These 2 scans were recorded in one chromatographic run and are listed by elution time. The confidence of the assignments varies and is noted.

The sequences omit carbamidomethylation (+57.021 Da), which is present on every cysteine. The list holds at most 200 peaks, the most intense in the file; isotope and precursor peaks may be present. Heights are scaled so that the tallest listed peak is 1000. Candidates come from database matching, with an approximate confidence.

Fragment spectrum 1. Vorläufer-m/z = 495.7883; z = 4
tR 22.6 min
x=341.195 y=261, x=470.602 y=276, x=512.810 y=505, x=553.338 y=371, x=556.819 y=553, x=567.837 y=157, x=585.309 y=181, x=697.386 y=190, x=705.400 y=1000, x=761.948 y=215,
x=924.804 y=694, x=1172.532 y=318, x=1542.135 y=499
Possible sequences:
* EISKIPSLSEKWKIHGK | 90%
Matched intensity: 51%
Protein match: Small ribosomal subunit protein uS14c (rps14, P56804)
Measured neutral mass: 1979.124 Da
Fragment annotation:
- 341.195: y3
- 556.819: y9++
- 705.400: y12++
- 470.602: y12+++
- 761.948: y13++
- 553.338: b5-H2O

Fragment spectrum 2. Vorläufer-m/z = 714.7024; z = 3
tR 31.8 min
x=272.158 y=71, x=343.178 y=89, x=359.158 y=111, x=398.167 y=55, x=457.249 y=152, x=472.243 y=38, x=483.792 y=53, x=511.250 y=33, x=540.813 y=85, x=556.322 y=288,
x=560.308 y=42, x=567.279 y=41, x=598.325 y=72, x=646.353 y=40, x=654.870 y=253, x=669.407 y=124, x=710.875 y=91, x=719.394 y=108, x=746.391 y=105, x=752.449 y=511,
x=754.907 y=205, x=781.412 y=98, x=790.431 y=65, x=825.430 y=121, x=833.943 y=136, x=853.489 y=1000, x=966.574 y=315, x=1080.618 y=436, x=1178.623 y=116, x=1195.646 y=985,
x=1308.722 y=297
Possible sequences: none found
Measured neutral mass: 2141.085 Da

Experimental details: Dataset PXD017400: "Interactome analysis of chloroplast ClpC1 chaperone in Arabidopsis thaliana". Sample origin: Arabidopsis thaliana. Experimental condition: material: rosette leaf, StrepTactin affinity eluate. The proteins had been digested by trypsin. Recorded on Q Exactive.